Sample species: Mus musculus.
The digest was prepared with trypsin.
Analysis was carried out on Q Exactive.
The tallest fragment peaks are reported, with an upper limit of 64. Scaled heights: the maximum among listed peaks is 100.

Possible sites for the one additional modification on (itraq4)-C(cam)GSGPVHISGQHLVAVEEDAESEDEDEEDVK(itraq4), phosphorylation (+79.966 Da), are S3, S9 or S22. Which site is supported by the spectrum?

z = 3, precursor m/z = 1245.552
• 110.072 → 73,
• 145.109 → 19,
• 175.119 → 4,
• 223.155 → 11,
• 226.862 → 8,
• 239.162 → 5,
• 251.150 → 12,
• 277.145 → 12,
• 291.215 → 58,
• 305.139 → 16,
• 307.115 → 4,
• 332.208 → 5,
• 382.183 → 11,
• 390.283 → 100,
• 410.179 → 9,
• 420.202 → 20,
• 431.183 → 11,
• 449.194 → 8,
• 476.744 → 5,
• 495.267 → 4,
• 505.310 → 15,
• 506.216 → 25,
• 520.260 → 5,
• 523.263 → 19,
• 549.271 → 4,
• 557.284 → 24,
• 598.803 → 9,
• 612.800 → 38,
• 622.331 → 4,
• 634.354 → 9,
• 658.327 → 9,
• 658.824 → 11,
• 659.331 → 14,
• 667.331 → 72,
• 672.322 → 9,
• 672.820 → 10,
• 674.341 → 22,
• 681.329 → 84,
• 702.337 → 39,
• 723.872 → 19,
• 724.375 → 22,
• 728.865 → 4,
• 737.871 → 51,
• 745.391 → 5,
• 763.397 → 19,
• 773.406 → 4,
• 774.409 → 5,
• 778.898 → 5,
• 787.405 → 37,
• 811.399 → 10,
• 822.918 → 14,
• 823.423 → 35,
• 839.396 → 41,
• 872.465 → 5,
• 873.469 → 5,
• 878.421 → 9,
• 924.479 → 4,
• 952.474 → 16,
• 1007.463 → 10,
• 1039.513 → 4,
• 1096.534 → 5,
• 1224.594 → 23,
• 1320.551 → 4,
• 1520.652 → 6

It is S22, and not S9, that fits b11(2+) at 612.800, b12(2+) at 681.329 and b13(2+) at 737.871. The fragment evidence, b12(2+) at 681.329, b13(2+) at 737.871 and b7 at 839.396, agrees with S22 but not with S3. The modification is located at S22, i.e. (itraq4)-C(cam)GSGPVHISGQHLVAVEEDAES(ph)EDEDEEDVK(itraq4).

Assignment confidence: confident
Peaks accounted for: 390.283 is y2, 681.329 is b12(2+), 110.072 is imm(H), 291.215 is y1, 737.871 is b13(2+), 839.396 is b7, 702.337 is b6, 612.800 is b11(2+), 787.405 is b14(2+), 506.216 is b4, 1224.594 is b11, 674.341 is a6, 420.202 is b7(2+), 763.397 is y5, 145.109 is tag ion, 305.139 is b1, 952.474 is b8, 505.310 is y3, 822.918 is b15(2+), 251.150 is internal HI, 277.145 is a1, 223.155 is internal HI-28, 431.183 is b3-18, 672.820 is b12-17(2+), 811.399 is a7, 1007.463 is y7, 634.354 is y4, 878.421 is y6, 410.179 is internal SGQH, 672.322 is b12-18(2+), 449.194 is b3, 520.260 is b9(2+), 778.898 is b14-17(2+), 476.744 is b8(2+), 872.465 is b16(2+), 745.391 is y5-18, 1096.534 is b10, 1320.551 is y10-98, 924.479 is a8, 728.865 is b13-18(2+), 1039.513 is b9